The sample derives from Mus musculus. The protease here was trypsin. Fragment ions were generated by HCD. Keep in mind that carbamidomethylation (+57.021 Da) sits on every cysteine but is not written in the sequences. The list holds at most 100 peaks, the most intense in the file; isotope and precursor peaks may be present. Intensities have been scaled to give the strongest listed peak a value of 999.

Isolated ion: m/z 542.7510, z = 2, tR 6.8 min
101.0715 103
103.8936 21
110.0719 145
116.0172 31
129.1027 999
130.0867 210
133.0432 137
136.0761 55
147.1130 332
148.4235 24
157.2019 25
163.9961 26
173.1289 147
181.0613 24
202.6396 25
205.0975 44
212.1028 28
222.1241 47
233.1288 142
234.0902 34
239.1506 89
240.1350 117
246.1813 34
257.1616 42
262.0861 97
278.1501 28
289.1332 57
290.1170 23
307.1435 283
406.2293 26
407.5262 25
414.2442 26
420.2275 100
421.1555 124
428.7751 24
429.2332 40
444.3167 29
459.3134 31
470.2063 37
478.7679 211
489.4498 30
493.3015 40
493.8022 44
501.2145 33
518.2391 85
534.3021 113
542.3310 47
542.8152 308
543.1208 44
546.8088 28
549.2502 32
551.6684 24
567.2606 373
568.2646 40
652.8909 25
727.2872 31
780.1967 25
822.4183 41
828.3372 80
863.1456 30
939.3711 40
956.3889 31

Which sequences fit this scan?
KQTCPYCK
Confidence in the match: secure

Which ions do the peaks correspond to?
101.0715: Q immonium; 129.1027: y1-H2O; 130.0867: y1-NH3; 133.0432: C(cam) immonium; 136.0761: Y immonium; 147.1130: y1; 239.1506: b2-H2O; 240.1350: b2-NH3; 257.1616: b2; 289.1332: y2-H2O; 290.1170: y2-NH3; 307.1435: y2; 421.1555: int(CPY); 470.2063: y3; 501.2145: b4-NH3; 518.2391: b4; 549.2502: y4-H2O; 567.2606: y4; 568.2646: y4 isotope; 727.2872: y5; 828.3372: y6; 939.3711: y7-NH3; 956.3889: y7

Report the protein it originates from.
E3 ubiquitin ligase Rnf121 (Rnf121, Q8R1Z9), residues 269 to 276.

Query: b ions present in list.
b2 and b4.